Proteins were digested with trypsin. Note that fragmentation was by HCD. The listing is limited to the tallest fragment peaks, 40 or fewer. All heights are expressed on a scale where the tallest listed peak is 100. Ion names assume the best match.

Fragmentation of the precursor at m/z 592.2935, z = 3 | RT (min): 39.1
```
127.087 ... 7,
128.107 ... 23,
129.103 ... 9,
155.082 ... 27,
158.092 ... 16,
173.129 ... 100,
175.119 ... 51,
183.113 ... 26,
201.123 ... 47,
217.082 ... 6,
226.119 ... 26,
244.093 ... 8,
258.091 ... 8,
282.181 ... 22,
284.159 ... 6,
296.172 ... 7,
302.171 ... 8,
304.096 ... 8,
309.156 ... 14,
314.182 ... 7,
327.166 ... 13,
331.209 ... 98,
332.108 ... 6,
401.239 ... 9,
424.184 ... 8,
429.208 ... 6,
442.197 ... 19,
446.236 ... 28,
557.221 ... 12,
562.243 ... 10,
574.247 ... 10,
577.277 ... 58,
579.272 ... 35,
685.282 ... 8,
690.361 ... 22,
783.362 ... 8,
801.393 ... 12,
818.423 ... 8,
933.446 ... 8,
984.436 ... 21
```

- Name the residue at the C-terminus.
  The residue is arginine (R).

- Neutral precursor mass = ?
  The neutral mass is 1773.859 Da, from (m/z − 1.00728) × 3.

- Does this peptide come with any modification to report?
  Nope.

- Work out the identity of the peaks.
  [(175.119, "y1"), (331.209, "y3"), (446.236, "y4"), (577.277, "y5"), (690.361, "y6"), (818.423, "y7"), (933.446, "y8"), (201.123, "b2"), (401.239, "b4"), (158.092, "y1-17"), (314.182, "y3-17"), (429.208, "y4-17"), (801.393, "y7-17"), (183.113, "b2-18"), (282.181, "b3-18"), (173.129, "a2"), (127.087, "int. PG-28"), (155.082, "int. PG"), (217.082, "int. TD"), (226.119, "int. PGA"), (244.093, "int. DQ"), (284.159, "int. TVT-18"), (302.171, "int. TVT"), (304.096, "int. MDG"), (327.166, "int. TPGA"), (332.108, "int. TDD"), (442.197, "int. PGATD"), (557.221, "int. PGATDD")]

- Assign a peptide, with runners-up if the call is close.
  1. VTVTPGATDDQIMDGVR	0.99